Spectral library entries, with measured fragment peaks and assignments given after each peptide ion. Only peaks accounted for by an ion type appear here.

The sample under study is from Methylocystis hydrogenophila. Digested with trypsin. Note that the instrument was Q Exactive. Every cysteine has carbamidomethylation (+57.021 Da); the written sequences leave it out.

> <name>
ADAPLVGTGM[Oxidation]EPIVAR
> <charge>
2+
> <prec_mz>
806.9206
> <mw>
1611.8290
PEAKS
175.119 | 13 y1
187.072 | 8 b2
246.156 | 11 y2
258.108 | 8 b3
282.181 | 7 internal-APL
310.213 | 15 internal-PLV
345.224 | 11 y3
355.162 | 18 b4
381.249 | 7 internal-APLV
440.250 | 13 a5
468.244 | 20 b5
555.360 | 20 y5
567.320 | 10 b6
573.305 | 10 y11 2+
646.370 | 10 y13-CH4SO 2+
669.367 | 11 y13-H2O 2+
678.373 | 38 y13 2+
713.889 | 7 y14 2+
824.461 | 10 y8-CH4SO
888.460 | 25 y8
982.532 | 46 y10-CH4SO
989.510 | 19 y9
1028.524 | 24 y10-H2O
1046.530 | 100 y10
1081.595 | 12 y11-CH4SO
1145.594 | 35 y11
1258.675 | 10 y12
Est. probability: 99%

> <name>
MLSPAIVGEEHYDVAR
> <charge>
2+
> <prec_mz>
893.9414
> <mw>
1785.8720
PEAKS
141.102 | 5 internal-PA-CO
157.097 | 2 internal-VG
169.097 | 21 internal-PA
175.119 | 6 y1
185.092 | 6 internal-SP
201.124 | 2 internal-LS
217.137 | 24 a2
238.118 | 4 internal-SPA-H2O
245.132 | 18 b2
246.156 | 5 y2
256.129 | 23 internal-SPA
282.181 | 24 internal-PAI
314.154 | 2 b3-H2O
332.164 | 13 b3
341.218 | 8 internal-AIVG
345.224 | 17 y3
369.212 | 13 internal-LSPA
381.250 | 7 internal-PAIV
460.252 | 7 y4
472.258 | 2 a5
500.253 | 14 b5
538.242 | 6 y9 2+
567.317 | 2 internal-PAIVGE
585.343 | 5 a6
587.778 | 9 y10 2+
595.326 | 3 b6-H2O
613.338 | 8 b6
623.315 | 8 y5
644.320 | 15 y11 2+
679.836 | 6 y12 2+
712.405 | 4 b7
719.359 | 3 y13-H2O 2+
728.364 | 83 y13 2+
760.373 | 16 y6
762.876 | 7 y14-H2O 2+
771.880 | 33 y14 2+
828.421 | 3 y15 2+
884.938 | 4 precursor-H2O 2+
889.416 | 13 y7
1018.460 | 11 y8
1058.461 | 2 y9-NH3
1075.479 | 100 y9
1156.545 | 2 y10-H2O
1157.522 | 2 y10-NH3
1174.548 | 82 y10
1287.634 | 21 y11
1358.665 | 11 y12
1442.672 | 3 b13
1455.722 | 30 y13
1542.752 | 13 y14
Est. probability: 99%

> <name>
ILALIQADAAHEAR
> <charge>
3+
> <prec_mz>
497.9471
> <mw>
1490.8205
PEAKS
110.071 | 3 imm. H
157.133 | 28 internal-LA-CO
172.108 | 3 internal-QA-CO
175.119 | 10 y1
185.128 | 39 internal-LA
199.180 | 100 a2
200.103 | 3 internal-QA
227.175 | 51 b2
242.150 | 20 internal-IQ
246.156 | 16 y2
256.633 | 4 y4 2+
298.212 | 35 b3
313.187 | 5 internal-IQA
327.668 | 3 y6 2+
355.235 | 4 internal-LIQ
375.199 | 8 y3
383.302 | 4 a4
385.182 | 3 y7 2+
411.296 | 3 b4
420.701 | 8 y8 2+
426.269 | 3 internal-ALIQ
475.725 | 25 y9-H2O 2+
476.219 | 40 y9-NH3 2+
484.730 | 20 y9 2+
512.257 | 15 y4
541.273 | 26 y10 2+
583.294 | 15 y5
597.814 | 8 y11 2+
633.332 | 12 y12 2+
654.331 | 26 y6
689.871 | 5 y13 2+
769.358 | 34 y7
840.395 | 64 y8
951.427 | 12 y9-NH3
968.454 | 51 y9
1081.536 | 13 y10
Est. probability: 99%

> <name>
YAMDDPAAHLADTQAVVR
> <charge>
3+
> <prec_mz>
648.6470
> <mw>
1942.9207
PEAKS
136.076 | 100 imm. Y
169.097 | 4 internal-PA
175.119 | 11 y1
207.113 | 69 a2
235.108 | 34 b2
240.134 | 4 internal-PAA
251.151 | 5 internal-HL
322.188 | 3 internal-AHL
362.102 | 6 internal-MDD
377.194 | 7 internal-PAAH
399.150 | 3 internal-DDPA
444.293 | 5 y4
490.277 | 6 internal-PAAHL
555.309 | 20 y10 2+
572.351 | 3 y5
590.826 | 8 y11 2+
673.400 | 16 y6
674.870 | 67 y13 2+
732.384 | 16 y14 2+
788.426 | 14 y7
789.897 | 15 y15 2+
855.417 | 33 y16 2+
859.463 | 41 y8
882.426 | 7 y17-NH3 2+
890.936 | 20 y17 2+
972.548 | 34 y9
1109.610 | 21 y10
1180.641 | 7 y11
Est. probability: 99%

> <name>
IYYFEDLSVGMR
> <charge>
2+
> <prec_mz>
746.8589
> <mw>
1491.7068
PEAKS
120.081 | 22 imm. F
136.076 | 100 imm. Y
169.097 | 11 internal-SV-H2O
175.119 | 15 y1
187.108 | 5 internal-SV
201.124 | 5 internal-LS
249.160 | 90 a2
277.120 | 5 internal-FE
277.155 | 65 b2
283.144 | 22 internal-YF-CO
299.139 | 12 internal-YY-CO
311.138 | 8 internal-YF
327.134 | 8 internal-YY
363.181 | 13 y3
462.249 | 7 y4
549.281 | 22 y5
555.209 | 5 internal-YFED
662.365 | 28 y6
777.392 | 34 y7
906.436 | 54 y8
1053.503 | 74 y9
1216.568 | 92 y10
1379.632 | 14 y11
Est. probability: 99%

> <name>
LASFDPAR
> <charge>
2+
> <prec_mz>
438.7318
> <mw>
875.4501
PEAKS
70.066 | 5 imm. P
86.097 | 100 imm. L/I
120.081 | 4 imm. F
157.134 | 50 a2
159.077 | 3 internal-AS
175.119 | 8 y1
185.128 | 34 b2
207.113 | 10 internal-SF-CO
235.107 | 3 internal-SF
254.150 | 2 b3-H2O
272.160 | 4 b3
326.181 | 5 y3-NH3
343.209 | 67 y3
350.135 | 2 internal-SFD
373.184 | 3 y7-H2O 2+
458.236 | 13 y4
605.305 | 7 y5
674.329 | 2 y6-H2O
692.336 | 46 y6
745.362 | 3 y7-H2O
763.372 | 18 y7
Est. probability: 99%